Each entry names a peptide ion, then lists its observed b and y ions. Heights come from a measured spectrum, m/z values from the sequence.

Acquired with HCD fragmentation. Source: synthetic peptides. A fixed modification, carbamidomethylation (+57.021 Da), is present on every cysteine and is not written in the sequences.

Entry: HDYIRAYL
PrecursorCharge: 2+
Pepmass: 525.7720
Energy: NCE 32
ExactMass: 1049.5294
132.1019 : 3 [y1]
253.0931 : 53 [b2]
295.1652 : 3 [y2]
343.1745 : 9 [b5^2]
378.6930 : 6 [b6^2]
416.1565 : 6 [b3]
460.2247 : 11 [b7^2]
522.3035 : 8 [y4]
529.2405 : 3 [b4]
635.3875 : 13 [y5]
756.3787 : 2 [b6]
798.4509 : 68 [y6]
913.4778 : 100 [y7]
919.4421 : 2 [b7]

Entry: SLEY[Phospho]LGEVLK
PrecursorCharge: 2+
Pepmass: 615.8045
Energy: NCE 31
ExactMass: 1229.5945
147.1128 : 28 [y1]
201.1234 : 70 [b2]
260.1969 : 27 [y2]
330.1660 : 15 [b3]
359.2653 : 20 [y3]
488.3079 : 5 [y4]
515.7465 : 13 [y8^2]
545.3293 : 47 [y5]
572.2885 : 25 [y9^2]
573.1956 : 11 [b4]
658.4134 : 49 [y6]
743.3011 : 3 [b6]
901.4431 : 70 [y7]
1030.4856 : 100 [y8]

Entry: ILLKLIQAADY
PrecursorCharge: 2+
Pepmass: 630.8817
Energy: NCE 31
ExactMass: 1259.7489
182.0812 : 100 [y1]
227.1754 : 60 [b2]
297.1081 : 98 [y2]
340.2595 : 12 [b3]
368.1452 : 11 [y3]
411.7942 : 15 [b7^2]
439.1823 : 6 [y4]
447.3128 : 12 [b8^2]
468.3544 : 14 [b4]
482.8313 : 2 [b9^2]
540.3448 : 3 [b10^2]
567.2409 : 9 [y5]
581.4385 : 25 [b5]
680.3250 : 2 [y6]
694.5226 : 24 [b6]
793.4091 : 1 [y7]
822.5811 : 21 [b7]
893.6182 : 19 [b8]
921.5040 : 6 [y8]
964.6553 : 19 [b9]
1034.5880 : 20 [y9]
1079.6823 : 24 [b10]
1147.6721 : 5 [y10]

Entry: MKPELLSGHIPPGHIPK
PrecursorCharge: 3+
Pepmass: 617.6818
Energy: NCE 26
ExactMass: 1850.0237
147.1128 : 2 [y1]
244.1656 : 17 [y2]
260.1427 : 18 [b2]
357.2496 : 1 [y3]
373.2214 : 19 [y7^2]
497.2629 : 13 [b9^2]
553.8050 : 11 [b10^2]
648.3828 : 3 [y6]
683.4037 : 4 [y13^2]
745.4355 : 39 [y7]
747.8979 : 3 [b14^2]
796.4514 : 100 [y15^2]
804.4399 : 5 [b15^2]
858.5196 : 3 [y8]
860.4988 : 2 [y16^2]
993.5186 : 7 [b9]
1106.6027 : 6 [b10]
1139.6320 : 2 [y11]

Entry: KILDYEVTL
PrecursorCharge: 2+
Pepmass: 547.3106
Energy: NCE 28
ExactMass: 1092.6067
132.1019 : 45 [y1]
233.1496 : 100 [y2]
242.1863 : 4 [b2]
332.2180 : 3 [y3]
355.2704 : 7 [b3]
381.7053 : 4 [b6^2]
431.2395 : 1 [b7^2]
461.2606 : 1 [y4]
470.2973 : 10 [b4]
481.7633 : 15 [b8^2]
633.3607 : 12 [b5]
762.4033 : 46 [b6]
861.4716 : 66 [b7]
962.5193 : 25 [b8]

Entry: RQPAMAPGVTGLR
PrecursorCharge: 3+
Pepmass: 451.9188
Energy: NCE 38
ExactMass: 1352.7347
175.1190 : 37 [y1]
191.6135 : 7 [b3^2]
227.1321 : 5 [b4^2]
285.1670 : 35 [b2]
288.2030 : 3 [y2]
292.6523 : 1 [b5^2]
345.2245 : 18 [y3]
350.2110 : 25 [y7^2]
446.2722 : 52 [y4]
451.2498 : 2 [y9^2]
453.2568 : 64 [b4]
545.3406 : 22 [y5]
584.2973 : 74 [b5]
602.3621 : 100 [y6]
655.3344 : 33 [b6]
699.4148 : 73 [y7]
770.4519 : 7 [y8]
809.4087 : 8 [b8]

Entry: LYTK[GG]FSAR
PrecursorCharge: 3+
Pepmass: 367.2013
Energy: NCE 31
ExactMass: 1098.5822
175.1190 : 15 [y1]
246.1561 : 9 [y2]
277.1547 : 7 [b2]
333.1881 : 55 [y3]
361.7008 : 3 [y5^2]
384.2080 : 3 [b5^2]
412.2247 : 4 [y6^2]
427.7240 : 1 [b6^2]
480.2565 : 100 [y4]
722.3944 : 15 [y5]
823.4421 : 8 [y6]

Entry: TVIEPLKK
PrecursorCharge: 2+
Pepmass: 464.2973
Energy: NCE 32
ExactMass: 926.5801
147.1128 : 17 [y1]
201.1234 : 52 [b2]
275.2078 : 27 [y2]
314.2074 : 4 [b3]
364.2393 : 4 [y6^2]
388.2918 : 6 [y3]
413.7735 : 2 [y7^2]
485.3446 : 92 [y4]
614.3872 : 21 [y5]
727.4713 : 100 [y6]
826.5397 : 4 [y7]

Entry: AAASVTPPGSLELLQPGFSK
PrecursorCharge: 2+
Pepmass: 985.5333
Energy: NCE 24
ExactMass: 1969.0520
143.0815 : 1 [b2]
214.1186 : 3 [b3]
234.1448 : 3 [y2]
301.1506 : 5 [b4]
400.2191 : 11 [b5]
438.2347 : 5 [y4]
501.2667 : 27 [b6]
535.2875 : 41 [y5]
598.3195 : 4 [b7]
663.3461 : 5 [y6]
686.8772 : 2 [y13^2]
735.4036 : 100 [y14^2]
752.3937 : 1 [b9]
776.4301 : 3 [y7]
785.9274 : 17 [y15^2]
839.4258 : 2 [b10]
878.9776 : 1 [y17^2]
889.5142 : 3 [y8]
952.5098 : 1 [b11]
1018.5568 : 4 [y9]
1131.6409 : 2 [y10]
1194.6365 : 2 [b13]
1218.6729 : 2 [y11]
1275.6943 : 3 [y12]
1307.7206 : 2 [b14]
1372.7471 : 11 [y13]
1435.7792 : 7 [b15]
1469.7998 : 87 [y14]
1570.8475 : 22 [y15]
1669.9159 : 1 [y16]

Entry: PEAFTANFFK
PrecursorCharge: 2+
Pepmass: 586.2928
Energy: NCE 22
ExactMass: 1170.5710
147.1128 : 6 [y1]
227.1026 : 68 [b2]
294.1812 : 6 [y2]
298.1397 : 33 [b3]
441.2496 : 4 [y3]
445.2082 : 13 [b4]
546.2559 : 5 [b5]
555.2925 : 5 [y4]
617.2930 : 3 [b6]
626.3297 : 12 [y5]
727.3774 : 28 [y6]
731.3359 : 2 [b7]
874.4457 : 31 [y7]
878.4043 : 4 [b8]
945.4828 : 100 [y8]
1025.4727 : 3 [b9]
1074.5255 : 28 [y9]

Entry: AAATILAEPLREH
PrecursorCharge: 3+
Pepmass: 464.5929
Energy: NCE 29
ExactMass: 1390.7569
143.0815 : 71 [b2]
156.0768 : 13 [y1]
214.1186 : 15 [b3]
285.1194 : 2 [y2]
315.1663 : 9 [b4]
326.1823 : 37 [y5^2]
390.7036 : 5 [y6^2]
426.2221 : 18 [y7^2]
428.2504 : 3 [b5]
441.2205 : 5 [y3]
482.7642 : 53 [y8^2]
539.3062 : 21 [y9^2]
541.3344 : 1 [b6]
554.3045 : 5 [y4]
589.8300 : 13 [y10^2]
625.3486 : 20 [y11^2]
651.3573 : 100 [y5]
660.8671 : 5 [y12^2]
780.3999 : 34 [y6]
851.4370 : 64 [y7]
964.5211 : 34 [y8]
1077.6051 : 3 [y9]